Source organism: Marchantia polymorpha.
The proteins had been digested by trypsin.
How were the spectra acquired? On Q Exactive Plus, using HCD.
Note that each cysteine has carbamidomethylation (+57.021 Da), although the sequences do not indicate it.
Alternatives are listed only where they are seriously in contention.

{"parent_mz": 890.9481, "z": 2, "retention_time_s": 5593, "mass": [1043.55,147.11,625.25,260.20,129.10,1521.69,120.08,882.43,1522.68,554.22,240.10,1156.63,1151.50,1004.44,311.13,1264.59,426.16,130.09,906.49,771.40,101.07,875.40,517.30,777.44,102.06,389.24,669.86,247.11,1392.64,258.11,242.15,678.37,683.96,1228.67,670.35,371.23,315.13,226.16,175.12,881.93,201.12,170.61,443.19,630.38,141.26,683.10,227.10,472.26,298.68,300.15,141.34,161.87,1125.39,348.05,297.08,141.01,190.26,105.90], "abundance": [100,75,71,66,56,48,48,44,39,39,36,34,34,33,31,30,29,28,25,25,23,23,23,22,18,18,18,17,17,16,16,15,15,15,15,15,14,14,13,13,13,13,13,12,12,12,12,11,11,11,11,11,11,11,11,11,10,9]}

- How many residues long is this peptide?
  Its length is 15 residues.

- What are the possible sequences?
  [Gln->pyro-Glu]-QQADQALHEFLQEIK
Confidence: 99%
Alternative assignments: -

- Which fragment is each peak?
  1043.55 (y_8); 147.11 (y_1); 625.25 (b_6); 260.20 (y_2); 129.10 (y_1-18); 1521.69 (b_13); 120.08 (immonium F); 882.43 (precursor-17^2); 554.22 (b_5); 240.10 (b_2); 1156.63 (y_9); 1151.50 (b_10); 1004.44 (b_9); 311.13 (b_3); 1264.59 (b_11); 426.16 (b_4); 130.09 (y_1-17); 906.49 (y_7); 771.40 (y_13^2); 101.07 (immonium Q); 875.40 (b_8); 517.30 (y_4); 777.44 (y_6); 102.06 (immonium E); 389.24 (y_3); 669.86 (y_11-17^2); 1392.64 (b_12); 258.11 (internal-QE); 242.15 (internal-LQ); 678.37 (y_11^2); 371.23 (y_3-18); 315.13 (internal-QAD); 881.93 (precursor-18^2); 443.19 (internal-QADQ); 630.38 (y_5)

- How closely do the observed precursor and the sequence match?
  The calculated m/z comes out at 890.9469, for an error of +1.4 ppm.

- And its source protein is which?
  Vacuolar protein 14 C-terminal Fig4-binding domain-containing protein (AXG93_4642s1000, A0A176VWU1), residues 361 to 375; the same sequence is also encoded elsewhere (other genes: 1).

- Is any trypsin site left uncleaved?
  The peptide contains none.